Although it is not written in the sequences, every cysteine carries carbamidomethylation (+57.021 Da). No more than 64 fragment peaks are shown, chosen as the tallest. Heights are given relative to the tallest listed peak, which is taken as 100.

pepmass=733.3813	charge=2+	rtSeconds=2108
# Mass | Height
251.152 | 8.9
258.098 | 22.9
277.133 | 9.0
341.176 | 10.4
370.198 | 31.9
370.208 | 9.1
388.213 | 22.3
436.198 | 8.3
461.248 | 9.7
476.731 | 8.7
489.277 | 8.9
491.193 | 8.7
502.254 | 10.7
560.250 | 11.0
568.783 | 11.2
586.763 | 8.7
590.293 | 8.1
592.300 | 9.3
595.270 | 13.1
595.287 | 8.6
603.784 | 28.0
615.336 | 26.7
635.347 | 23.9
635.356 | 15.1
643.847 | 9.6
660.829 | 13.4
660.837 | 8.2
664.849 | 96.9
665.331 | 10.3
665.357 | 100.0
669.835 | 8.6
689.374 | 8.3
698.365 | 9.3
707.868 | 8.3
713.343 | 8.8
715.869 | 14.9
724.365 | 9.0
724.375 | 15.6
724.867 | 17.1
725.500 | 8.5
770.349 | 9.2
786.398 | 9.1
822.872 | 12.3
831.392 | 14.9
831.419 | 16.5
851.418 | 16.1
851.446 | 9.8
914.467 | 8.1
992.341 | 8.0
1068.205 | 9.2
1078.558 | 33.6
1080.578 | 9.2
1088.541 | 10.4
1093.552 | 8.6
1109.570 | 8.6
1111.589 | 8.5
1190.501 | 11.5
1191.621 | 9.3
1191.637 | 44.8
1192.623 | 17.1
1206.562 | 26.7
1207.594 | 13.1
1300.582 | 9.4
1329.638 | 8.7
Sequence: HHINLTDFNNIK (almost certain, 99%)
Monoisotopic mass: 1464.7474 Da
Precursor mass error: +0.5 ppm
Share of listed intensity explained: 54%
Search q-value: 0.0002
From protein: Ketoisovalerate oxidoreductase subunit VorA (NEF87_002289, A0ABY6HU73)
Residues: 197-208
Species: Candidatus Lokiarchaeum
Identified fragments: [(251.152, "int HI"), (370.198, "b3-H2O"), (388.213, "b3"), (502.254, "b4"), (595.270, "b10-NH3++"), (603.784, "b10++"), (615.336, "b5"), (635.347, "y5"), (664.849, "y11++"), (665.357, "y11++ M+1"), (698.365, "b6-H2O"), (724.375, "precursor-H2O++"), (724.867, "precursor-NH3++"), (831.419, "b7"), (851.418, "y7"), (1078.558, "y9"), (1191.637, "y10"), (1206.562, "b10")]

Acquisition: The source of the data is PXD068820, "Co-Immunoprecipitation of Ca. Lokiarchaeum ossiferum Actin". Sample organism: Candidatus Lokiarchaeum ossiferum. The protease here was trypsin. Recorded on timsTOF HT.